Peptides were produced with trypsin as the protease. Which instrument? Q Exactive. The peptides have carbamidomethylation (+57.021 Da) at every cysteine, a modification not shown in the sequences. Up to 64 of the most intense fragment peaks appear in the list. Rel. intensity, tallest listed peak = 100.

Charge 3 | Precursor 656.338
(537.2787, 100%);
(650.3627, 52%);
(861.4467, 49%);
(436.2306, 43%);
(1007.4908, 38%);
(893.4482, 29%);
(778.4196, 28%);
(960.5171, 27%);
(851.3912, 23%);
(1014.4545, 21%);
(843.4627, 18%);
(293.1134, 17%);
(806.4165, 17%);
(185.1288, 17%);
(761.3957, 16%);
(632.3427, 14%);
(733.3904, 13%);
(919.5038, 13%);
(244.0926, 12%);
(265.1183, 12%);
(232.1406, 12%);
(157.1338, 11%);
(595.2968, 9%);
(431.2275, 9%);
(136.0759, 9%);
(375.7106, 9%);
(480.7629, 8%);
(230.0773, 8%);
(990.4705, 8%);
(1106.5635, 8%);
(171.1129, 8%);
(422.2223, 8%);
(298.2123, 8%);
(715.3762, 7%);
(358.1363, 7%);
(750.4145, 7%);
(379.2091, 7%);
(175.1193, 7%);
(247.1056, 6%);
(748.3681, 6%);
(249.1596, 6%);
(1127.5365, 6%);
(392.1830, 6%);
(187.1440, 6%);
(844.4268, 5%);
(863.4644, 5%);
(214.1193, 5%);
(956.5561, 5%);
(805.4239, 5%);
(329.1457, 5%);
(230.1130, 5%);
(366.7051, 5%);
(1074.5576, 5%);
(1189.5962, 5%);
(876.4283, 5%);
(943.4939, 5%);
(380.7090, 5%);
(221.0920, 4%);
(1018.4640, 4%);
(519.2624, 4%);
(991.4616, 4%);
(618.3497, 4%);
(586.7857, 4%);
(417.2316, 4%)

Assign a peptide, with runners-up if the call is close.
LGFKGETQVNDQLTGFGR
Match probability: 99%

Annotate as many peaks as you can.
171.1129 -> b2; 175.1193 -> y1; 214.1193 -> int. VN; 230.0773 -> int. ND; 230.1130 -> int. TQ; 232.1406 -> y2; 244.0926 -> int. DQ; 329.1457 -> int. VND; 358.1363 -> int. NDQ; 379.2091 -> y3; 380.7090 -> y7-H2O²⁺; 422.2223 -> b8-H2O²⁺; 431.2275 -> b8²⁺; 436.2306 -> y4; 480.7629 -> b9²⁺; 519.2624 -> y5-H2O; 537.2787 -> y5; 586.7857 -> b11-NH3²⁺; 595.2968 -> b11²⁺; 632.3427 -> b6; 650.3627 -> y6; 715.3762 -> b7-H2O; 733.3904 -> b7; 778.4196 -> y7; 844.4268 -> b8-NH3; 861.4467 -> b8; 876.4283 -> y8-NH3; 893.4482 -> y8; 943.4939 -> b9-NH3; 960.5171 -> b9; 990.4705 -> y9-NH3; 991.4616 -> y9-NH3 13C; 1007.4908 -> y9; 1074.5576 -> b10; 1106.5635 -> y10; 1189.5962 -> b11

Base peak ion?
The peak at m/z 537.2787 is y5: the last 5 residues (TGFGR), charge 1+.

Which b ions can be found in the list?
b2, b6, b7, b8, b9, b10 and b11.